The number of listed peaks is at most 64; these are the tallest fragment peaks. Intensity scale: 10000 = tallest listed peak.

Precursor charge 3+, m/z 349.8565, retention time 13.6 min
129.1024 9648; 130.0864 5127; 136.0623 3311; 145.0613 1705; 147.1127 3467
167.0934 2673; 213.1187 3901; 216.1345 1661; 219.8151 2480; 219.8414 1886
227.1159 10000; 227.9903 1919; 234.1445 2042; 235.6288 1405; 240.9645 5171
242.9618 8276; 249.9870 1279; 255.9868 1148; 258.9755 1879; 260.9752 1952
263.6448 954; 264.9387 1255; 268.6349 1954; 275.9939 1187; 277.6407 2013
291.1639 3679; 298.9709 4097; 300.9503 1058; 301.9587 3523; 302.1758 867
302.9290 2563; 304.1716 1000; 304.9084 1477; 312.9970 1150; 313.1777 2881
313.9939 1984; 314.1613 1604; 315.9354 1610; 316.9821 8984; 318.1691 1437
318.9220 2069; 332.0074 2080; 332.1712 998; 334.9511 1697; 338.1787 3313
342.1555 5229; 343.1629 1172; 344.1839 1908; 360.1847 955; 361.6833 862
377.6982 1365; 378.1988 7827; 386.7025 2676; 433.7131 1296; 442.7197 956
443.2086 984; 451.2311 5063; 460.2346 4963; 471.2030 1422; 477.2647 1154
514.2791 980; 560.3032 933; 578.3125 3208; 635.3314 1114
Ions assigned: 147.11 [y1 +K] | 234.14 [y2 +S] | 291.16 [y3 +G] | 378.20 [y4 +S] | 477.26 [y5 +V] | 578.31 [y6 +T] | 386.70 [y7++ +H[Carbamidomethyl]] | 460.23 [y8++ +F] | 235.63 [b3++ +KFH[Carbamidomethyl]] | 451.23 [b8++] | 129.10 [y1-H2O] | 130.09 [y1-NH3] | 216.13 [y2-H2O] | 360.18 [y4-H2O] | 560.30 [y6-H2O] | 377.70 [y7-H2O++] | 227.12 [b3-NH3++] | 277.64 [b4-NH3++] | 442.72 [b8-NH3++] | 344.18 [parent-NH3+++]
Candidates:
1) KFH[Carbamidomethyl]TVSGSK (75%)
Measured neutral mass: 1046.548 Da

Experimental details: organism=Homo sapiens. Sample conditions: material: CD4+ T helper cells (TH0 culture); treatment: UV crosslinking; extract: oligo-dT RNA interactome capture eluate, RNase treated. Cleavage enzyme: trypsin. MS/MS on Q Exactive HF, fragmentation by HCD.